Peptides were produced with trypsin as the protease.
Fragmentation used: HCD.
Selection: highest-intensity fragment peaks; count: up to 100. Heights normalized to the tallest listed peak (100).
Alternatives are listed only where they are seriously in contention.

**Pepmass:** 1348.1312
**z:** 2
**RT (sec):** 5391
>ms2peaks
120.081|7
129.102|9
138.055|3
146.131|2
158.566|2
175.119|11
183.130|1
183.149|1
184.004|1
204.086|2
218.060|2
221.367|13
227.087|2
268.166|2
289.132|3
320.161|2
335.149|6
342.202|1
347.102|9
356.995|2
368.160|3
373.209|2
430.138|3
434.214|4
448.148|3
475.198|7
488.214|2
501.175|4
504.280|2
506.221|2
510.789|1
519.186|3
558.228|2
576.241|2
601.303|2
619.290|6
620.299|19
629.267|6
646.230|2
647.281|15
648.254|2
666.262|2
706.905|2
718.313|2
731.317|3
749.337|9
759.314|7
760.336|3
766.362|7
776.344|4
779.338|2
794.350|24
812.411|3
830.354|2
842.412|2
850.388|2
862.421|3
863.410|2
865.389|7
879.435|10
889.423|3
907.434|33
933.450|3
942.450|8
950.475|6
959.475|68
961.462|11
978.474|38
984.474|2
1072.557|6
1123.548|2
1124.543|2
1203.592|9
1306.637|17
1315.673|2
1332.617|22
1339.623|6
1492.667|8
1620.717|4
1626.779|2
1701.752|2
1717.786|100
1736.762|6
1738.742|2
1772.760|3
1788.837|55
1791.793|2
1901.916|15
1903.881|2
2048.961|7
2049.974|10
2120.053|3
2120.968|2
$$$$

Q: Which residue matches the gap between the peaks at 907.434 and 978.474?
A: The spacing of 71.040 matches alanine (A), whose residue mass is 71.037.

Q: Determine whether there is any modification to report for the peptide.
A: Yes, the peptide carries carbamidomethylation on C2, carbamidomethylation on C12 and carbamidomethylation on C21.

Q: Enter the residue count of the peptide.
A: Residue count: 22.

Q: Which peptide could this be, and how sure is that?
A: KC(+57.02)GETAFIAPQC(+57.02)EMIPIEWVC(+57.02)R (99%)

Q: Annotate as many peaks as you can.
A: 120.081 F immonium, 175.119 y1, 218.060 internal C(+57.02)G, 289.132 b2, 320.161 internal TAF, 335.149 y2, 347.102 internal C(+57.02)GE, 434.214 y3, 448.148 internal C(+57.02)GET, 475.198 b4, 558.228 b5-H2O, 576.241 b5, 619.290 a6, 620.299 y4, 629.267 b6-H2O, 646.230 internal PQC(+57.02)EM, 647.281 b6, 731.317 y5-H2O, 749.337 y5, 759.314 internal PQC(+57.02)EMI, 776.344 b7-H2O, 794.350 b7, 850.388 y13-H2O 2+, 862.421 y6, 879.435 a8, 889.423 b8-H2O, 907.434 b8, 942.450 y7-NH3, 950.475 a9, 959.475 y7, 961.462 b9-NH3, 978.474 b9, 1072.557 y8, 1203.592 b11, 1339.623 p-NH3 2+, 1492.667 b13, 1620.717 y12, 1717.786 y13, 1736.762 b15, 1788.837 y14, 1901.916 y15, 2048.961 y16, 2049.974 y16 M+1, 2120.053 y17

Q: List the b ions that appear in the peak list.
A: b2, b4, b5, b6, b7, b8, b9, b11, b13 and b15.

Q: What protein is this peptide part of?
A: Bifunctional phosphoribosylaminoimidazole carboxylase/phosphoribosylaminoimidazole succinocarboxamide synthetase (PAICS, P22234), residues 80 to 101.

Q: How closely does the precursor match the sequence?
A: The theoretical m/z is 1348.1286, which gives an error of +1.9 ppm.

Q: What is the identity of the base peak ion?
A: The signal at m/z 1717.786 is annotated y13: the last 13 residues (PQCEMIPIEWVCR), charge 1+.